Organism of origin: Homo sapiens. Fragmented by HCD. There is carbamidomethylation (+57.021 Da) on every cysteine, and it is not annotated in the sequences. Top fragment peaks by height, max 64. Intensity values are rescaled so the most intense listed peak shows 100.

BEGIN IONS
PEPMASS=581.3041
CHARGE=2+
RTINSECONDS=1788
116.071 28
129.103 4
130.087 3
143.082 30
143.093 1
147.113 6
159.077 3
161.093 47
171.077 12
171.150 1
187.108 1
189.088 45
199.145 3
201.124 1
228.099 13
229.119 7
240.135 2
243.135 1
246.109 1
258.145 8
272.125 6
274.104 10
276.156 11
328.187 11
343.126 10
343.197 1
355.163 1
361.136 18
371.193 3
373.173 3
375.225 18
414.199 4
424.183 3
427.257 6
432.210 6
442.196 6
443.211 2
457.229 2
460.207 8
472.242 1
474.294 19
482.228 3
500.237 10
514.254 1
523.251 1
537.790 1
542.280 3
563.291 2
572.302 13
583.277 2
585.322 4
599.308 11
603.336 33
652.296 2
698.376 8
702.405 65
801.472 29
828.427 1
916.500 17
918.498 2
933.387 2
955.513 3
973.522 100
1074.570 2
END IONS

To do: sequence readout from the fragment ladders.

Precursor m/z 581.3041 at 2+ works out to 1160.594 Da neutral mass.

Take water plus a proton (19.018) as the start and read the y series from the C-terminus:
y1 147.113: +128.095 = K
y2 276.156: +129.043 = E
y3 375.225: +99.069 = V
y4 474.294: +99.069 = V
y5 603.336: +129.042 = E
y6 702.405: +99.069 = V
y7 801.472: +99.067 = V
y8 916.500: +115.028 = D
y9 973.522: +57.022 = G
y10 1074.570: +101.048 = T
Subtract the last y ion from the whole peptide (MH+): 87.03 = S

From the N-terminus, the b series, with one proton (1.007) as its origin:
b2 189.088: +188.081 = possibly G + M, or S + T
b3 246.109: +57.021 = G
b4 361.136: +115.027 = D
b5 460.207: +99.071 = V

The peptide comes out as STGDVVEVVEK, calculated mass 1160.592 Da.

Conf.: very high, 99%
Marked peaks:
- y9, 973.522
- y6, 702.405
- a2, 161.093
- b2, 189.088
- y5, 603.336
- y7, 801.472
- y4, 474.294
- y3, 375.225
- b4, 361.136
- y8, 916.500
- b3-H2O, 228.099
- precursor-H2O 2+, 572.302
- b2-H2O, 171.077
- y2, 276.156
- int(VVE), 328.187
- b4-H2O, 343.126
- int(TGD), 274.104
- y2-H2O, 258.145
- b5, 460.207
- int(VE), 229.119
- int(VVEV), 427.257
- y1, 147.113
- a5, 432.210
- b5-H2O, 442.196
- int(GDV), 272.125
- y1-H2O, 129.103
- y5-H2O, 585.322
- int(GDVV), 371.193
- int(TGDV), 373.173
- int(TG), 159.077
- y9-H2O, 955.513
- int(VV), 199.145
- y1-NH3, 130.087
- int(EVVE), 457.229
- y10, 1074.570
- int(VV-CO), 171.150
- b3, 246.109
- int(VE-CO), 201.124
- y10 2+, 537.790